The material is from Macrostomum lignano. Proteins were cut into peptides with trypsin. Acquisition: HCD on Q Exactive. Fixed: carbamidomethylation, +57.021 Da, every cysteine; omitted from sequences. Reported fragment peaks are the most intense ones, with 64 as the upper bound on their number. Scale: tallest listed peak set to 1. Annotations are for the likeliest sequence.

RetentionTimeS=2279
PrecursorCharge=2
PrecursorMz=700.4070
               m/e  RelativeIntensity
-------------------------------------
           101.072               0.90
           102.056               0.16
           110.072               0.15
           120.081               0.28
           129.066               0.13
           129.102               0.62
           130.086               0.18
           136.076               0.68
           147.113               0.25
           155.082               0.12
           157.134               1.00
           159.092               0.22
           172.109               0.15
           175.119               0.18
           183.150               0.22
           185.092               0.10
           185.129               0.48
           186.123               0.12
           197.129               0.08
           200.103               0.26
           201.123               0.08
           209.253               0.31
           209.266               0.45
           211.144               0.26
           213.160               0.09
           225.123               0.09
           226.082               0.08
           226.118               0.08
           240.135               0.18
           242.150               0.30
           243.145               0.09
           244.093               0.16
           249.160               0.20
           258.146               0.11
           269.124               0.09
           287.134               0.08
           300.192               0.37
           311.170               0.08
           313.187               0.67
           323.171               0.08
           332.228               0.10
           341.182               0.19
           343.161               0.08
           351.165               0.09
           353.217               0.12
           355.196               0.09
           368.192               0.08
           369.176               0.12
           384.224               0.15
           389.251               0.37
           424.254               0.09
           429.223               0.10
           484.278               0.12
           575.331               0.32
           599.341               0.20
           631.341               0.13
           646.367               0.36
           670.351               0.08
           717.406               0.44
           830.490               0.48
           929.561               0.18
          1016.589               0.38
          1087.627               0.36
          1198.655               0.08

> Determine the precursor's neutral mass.
Using (m/z − 1.00728) × 2, the mass is 1398.799 Da.

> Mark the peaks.
147.113 = y1+, 332.228 = y3+, 389.251 = y4+, 575.331 = y5+, 646.367 = y6+, 717.406 = y7+, 830.490 = y8+, 929.561 = y9+, 1016.589 = y10+, 1087.627 = y11+, 185.129 = b2+, 313.187 = b3+, 384.224 = b4+, 129.102 = y1-H2O+, 130.086 = y1-NH3+, 1198.655 = y12-NH3+, 599.341 = y12-H2O++, 157.134 = a2+, 172.109 = int. QA-CO, 186.123 = int. GK, 200.103 = int. QA, 213.160 = int. VL, 240.135 = int. ASV-H2O, 242.150 = int. LQ, 243.145 = int. GGK, 258.146 = int. ASV, 269.124 = int. QAS-H2O, 287.134 = int. QAS, 300.192 = int. SVL, 429.223 = int. WGGK, 101.072 = imm. Q, 159.092 = imm. W

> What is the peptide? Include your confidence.
ALQASVLAAWGGKK
Posterior probability: 0.99
Competing matches: none

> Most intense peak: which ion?
m/z: 157.134 | Ion: a2+ | Description: the first 2 residues (AL), charge 1+, minus CO

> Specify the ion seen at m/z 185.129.
Peak m/z 185.129 -> b2+: the first 2 residues (AL), charge 1+.

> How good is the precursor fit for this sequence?
The theoretical m/z is 700.4064, which gives an error of +0.8 ppm.

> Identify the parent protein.
Fructose-bisphosphate aldolase (A0A1I8GQU2), residues 305 to 318.